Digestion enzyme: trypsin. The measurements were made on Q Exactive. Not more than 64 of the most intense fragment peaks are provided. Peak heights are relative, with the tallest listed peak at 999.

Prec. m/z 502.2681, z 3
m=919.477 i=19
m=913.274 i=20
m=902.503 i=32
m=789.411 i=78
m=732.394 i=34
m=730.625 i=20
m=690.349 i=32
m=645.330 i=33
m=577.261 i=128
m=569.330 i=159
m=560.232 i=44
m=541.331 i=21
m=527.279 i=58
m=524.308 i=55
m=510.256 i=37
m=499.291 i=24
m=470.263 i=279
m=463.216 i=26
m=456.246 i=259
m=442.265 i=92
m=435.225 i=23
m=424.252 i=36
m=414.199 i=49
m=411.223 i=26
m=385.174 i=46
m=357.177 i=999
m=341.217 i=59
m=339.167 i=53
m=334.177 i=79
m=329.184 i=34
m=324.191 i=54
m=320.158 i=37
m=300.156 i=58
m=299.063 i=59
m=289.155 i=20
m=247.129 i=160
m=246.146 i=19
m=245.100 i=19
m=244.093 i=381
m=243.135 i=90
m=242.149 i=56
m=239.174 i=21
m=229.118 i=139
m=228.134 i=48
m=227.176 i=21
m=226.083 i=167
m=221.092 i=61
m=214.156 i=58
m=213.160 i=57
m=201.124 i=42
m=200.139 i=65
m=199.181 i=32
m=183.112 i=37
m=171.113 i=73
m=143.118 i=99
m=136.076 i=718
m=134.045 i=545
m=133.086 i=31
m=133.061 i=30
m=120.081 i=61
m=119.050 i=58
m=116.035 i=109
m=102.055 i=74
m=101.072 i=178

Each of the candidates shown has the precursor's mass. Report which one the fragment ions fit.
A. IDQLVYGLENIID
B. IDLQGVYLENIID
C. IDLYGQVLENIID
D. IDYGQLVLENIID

Candidate A: IDQLVYGLENIID.

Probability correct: 99%
Fragment assignments:
  101.072 imm Q
  102.055 imm E
  116.035 y1-H2O
  134.045 y1
  136.076 imm Y
  143.118 GL-CO internal
  171.113 GL internal
  199.181 II-CO internal
  200.139 NI-CO internal
  201.124 a2
  213.160 LV internal
  214.156 QL-CO internal
  221.092 YG internal
  227.176 II internal
  228.134 NI internal
  229.118 b2
  242.149 QL internal
  243.135 LE internal
  244.093 DQ internal
  245.100 DQ internal 13C
  247.129 y2
  300.156 GLE internal
  320.158 VYG internal
  329.184 a3
  334.177 YGL internal
  339.167 b3-H2O
  341.217 QLV internal
  357.177 b3
  414.199 GLEN internal
  442.265 a4
  456.246 y4-H2O
  463.216 YGLE internal
  470.263 b4
  541.331 a5
  569.330 b5
  732.394 b6
  789.411 b7
  902.503 b8